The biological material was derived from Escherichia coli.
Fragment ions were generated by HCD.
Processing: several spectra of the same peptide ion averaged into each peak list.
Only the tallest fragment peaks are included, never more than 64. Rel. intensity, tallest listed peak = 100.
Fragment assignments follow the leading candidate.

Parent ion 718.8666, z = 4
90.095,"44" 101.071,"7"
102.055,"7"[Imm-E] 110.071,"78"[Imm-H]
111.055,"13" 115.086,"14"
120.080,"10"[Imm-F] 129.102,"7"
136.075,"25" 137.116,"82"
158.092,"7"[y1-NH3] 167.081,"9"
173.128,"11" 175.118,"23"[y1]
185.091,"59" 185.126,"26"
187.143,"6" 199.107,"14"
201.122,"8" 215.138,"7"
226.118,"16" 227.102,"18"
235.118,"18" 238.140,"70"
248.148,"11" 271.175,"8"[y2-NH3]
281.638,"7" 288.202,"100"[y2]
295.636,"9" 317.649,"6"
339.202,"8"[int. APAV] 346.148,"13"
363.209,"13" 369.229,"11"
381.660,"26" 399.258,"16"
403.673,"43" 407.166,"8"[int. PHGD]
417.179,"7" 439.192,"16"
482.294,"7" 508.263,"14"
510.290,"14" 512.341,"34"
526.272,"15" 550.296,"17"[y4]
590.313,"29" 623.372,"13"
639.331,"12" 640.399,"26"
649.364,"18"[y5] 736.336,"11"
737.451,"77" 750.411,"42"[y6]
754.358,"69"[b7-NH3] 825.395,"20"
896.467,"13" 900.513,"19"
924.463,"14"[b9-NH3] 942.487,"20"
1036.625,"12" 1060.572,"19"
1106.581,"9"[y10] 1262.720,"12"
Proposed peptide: M(ox)EAPAVRVAKTM(ox)NTPHGDAITVFDLR 55%